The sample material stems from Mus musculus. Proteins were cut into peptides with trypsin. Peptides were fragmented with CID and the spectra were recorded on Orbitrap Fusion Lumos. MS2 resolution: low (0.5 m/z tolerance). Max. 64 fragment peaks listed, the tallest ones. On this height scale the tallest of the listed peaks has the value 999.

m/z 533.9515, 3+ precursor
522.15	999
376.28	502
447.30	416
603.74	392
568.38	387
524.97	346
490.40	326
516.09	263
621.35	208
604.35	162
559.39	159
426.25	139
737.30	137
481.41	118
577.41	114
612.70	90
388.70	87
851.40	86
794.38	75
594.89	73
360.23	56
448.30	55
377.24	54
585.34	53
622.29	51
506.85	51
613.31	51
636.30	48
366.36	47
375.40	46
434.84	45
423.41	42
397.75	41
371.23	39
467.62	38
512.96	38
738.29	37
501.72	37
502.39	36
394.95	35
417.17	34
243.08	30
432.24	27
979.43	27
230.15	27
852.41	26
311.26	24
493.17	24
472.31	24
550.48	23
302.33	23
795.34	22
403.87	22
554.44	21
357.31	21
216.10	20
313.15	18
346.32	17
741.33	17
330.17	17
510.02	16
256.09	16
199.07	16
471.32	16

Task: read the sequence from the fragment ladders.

A neutral mass of 1598.833 Da follows from the precursor at m/z 533.9515 with charge 3+.

Series: y; read from: C-terminus; start: water plus a proton (19.018):
y1 376.28: +357.26 = K(+229.16)
y2 447.30: +71.02 = A
y4 621.35: +174.05 = perhaps S + S
Last y ion to MH+: 978.49 = unidentified residues

b-ion series, N-terminus onward, starting at 1.007 (a proton):
b? 636.30: +635.29 = unidentified residues
b? 737.30: +101.00 = T
b? 794.38: +57.08 = G
b? 851.40: +57.02 = G
b? 979.43: +128.03 = Q

So far the sequence reads [gap 635.29]TGGQ[gap 174.05]AK[TMT6plex], with masses in place of the unread parts.

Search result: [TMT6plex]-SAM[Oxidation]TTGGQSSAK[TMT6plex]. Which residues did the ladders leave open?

635.29 = [TMT6plex]-SAM[Oxidation]T (calculated 635.315)
174.05 = SS (calculated 174.064)
Peptide mass: 1598.834 Da (calculated).

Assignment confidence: 99%
Peak annotations: y4++ 311.26, a2 360.23, y1 376.28, y1 13C 377.24, b6-H2O++ 388.70, b6++ 397.75, y6++ 403.87, b7++ 426.25, y7++ 432.24, y2 447.30, y2 13C 448.30, b8-H2O++ 481.41, b8++ 490.40, b9-H2O++ 524.97, b10-H2O++ 568.38, b10++ 577.41, b11-H2O++ 603.74, y4-NH3 604.35, b11++ 612.70, y4 621.35, y4 13C 622.29, b4 636.30, b5 737.30, b5 13C 738.29, b6 794.38, b6 13C 795.34, b7 851.40, b7 13C 852.41, b8 979.43